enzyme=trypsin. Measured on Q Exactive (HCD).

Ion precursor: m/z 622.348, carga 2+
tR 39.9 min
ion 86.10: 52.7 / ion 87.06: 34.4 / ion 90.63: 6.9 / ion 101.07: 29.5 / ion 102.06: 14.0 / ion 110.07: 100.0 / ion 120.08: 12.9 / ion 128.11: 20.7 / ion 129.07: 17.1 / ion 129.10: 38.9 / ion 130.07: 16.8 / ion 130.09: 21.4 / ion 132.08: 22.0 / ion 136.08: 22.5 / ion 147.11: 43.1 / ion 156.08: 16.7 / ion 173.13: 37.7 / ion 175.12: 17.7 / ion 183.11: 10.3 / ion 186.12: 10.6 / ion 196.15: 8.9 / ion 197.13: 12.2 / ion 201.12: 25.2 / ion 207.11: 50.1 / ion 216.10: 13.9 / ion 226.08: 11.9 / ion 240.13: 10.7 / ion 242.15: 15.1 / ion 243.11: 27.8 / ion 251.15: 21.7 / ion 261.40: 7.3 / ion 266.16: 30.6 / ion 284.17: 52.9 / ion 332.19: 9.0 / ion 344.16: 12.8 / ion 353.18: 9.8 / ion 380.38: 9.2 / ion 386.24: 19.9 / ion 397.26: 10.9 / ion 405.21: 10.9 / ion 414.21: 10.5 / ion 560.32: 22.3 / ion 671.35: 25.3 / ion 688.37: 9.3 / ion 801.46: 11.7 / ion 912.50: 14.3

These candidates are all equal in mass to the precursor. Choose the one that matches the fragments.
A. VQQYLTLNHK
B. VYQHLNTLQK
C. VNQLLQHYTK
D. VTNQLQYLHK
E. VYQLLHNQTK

Option D.

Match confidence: 99%
Assignments:
Imm-L/I	86.10
Imm-N	87.06
Imm-Q	101.07
Imm-H	110.07
y1-H2O	129.10
y1-NH3	130.09
Imm-Y	136.08
y1	147.11
a2	173.13
b2-H2O	183.11
b2	201.12
internal-TN	216.10
internal-QL	242.15
internal-NQ	243.11
internal-LH	251.15
y2-H2O	266.16
y2	284.17
internal-TNQ	344.16
y3	397.26
internal-LQY	405.21
internal-YLH	414.21
y4	560.32
y5-NH3	671.35
y5	688.37
y6	801.46
y7-NH3	912.50